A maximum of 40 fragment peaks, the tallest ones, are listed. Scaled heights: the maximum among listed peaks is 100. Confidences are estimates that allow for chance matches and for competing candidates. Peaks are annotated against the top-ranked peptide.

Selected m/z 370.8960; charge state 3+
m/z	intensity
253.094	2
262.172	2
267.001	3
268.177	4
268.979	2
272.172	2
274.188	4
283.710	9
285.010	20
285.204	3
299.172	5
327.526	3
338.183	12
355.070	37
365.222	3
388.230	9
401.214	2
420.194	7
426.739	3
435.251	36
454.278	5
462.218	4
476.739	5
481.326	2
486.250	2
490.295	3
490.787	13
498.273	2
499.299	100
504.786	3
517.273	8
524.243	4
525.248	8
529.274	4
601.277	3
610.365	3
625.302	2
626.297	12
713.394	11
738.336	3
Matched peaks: 274.188: y2 | 388.230: y3 | 517.273: y4 | 713.394: y6 | 435.251: y7^2 | 499.299: y8^2 | 426.739: y7-17^2 | 490.295: y8-18^2 | 490.787: y8-17^2 | 365.222: precursor-17^3 | 285.204: int. KR | 481.326: int. KRPV
Best match: LKRPVENVR [very high, 99%]
Formula: C48H87N17O13
Monoisotopic mass: 1109.6669 Da
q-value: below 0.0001
Precursor neutral mass: 1109.666 Da
Residues whose order the peaks leave open: P4-V5, V8-R9

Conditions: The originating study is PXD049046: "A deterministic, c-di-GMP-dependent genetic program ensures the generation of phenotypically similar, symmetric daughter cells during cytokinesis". Organism(s): Myxococcus xanthus. Protease for the digest: trypsin. Instrument and fragmentation method: Orbitrap Exploris 480, HCD.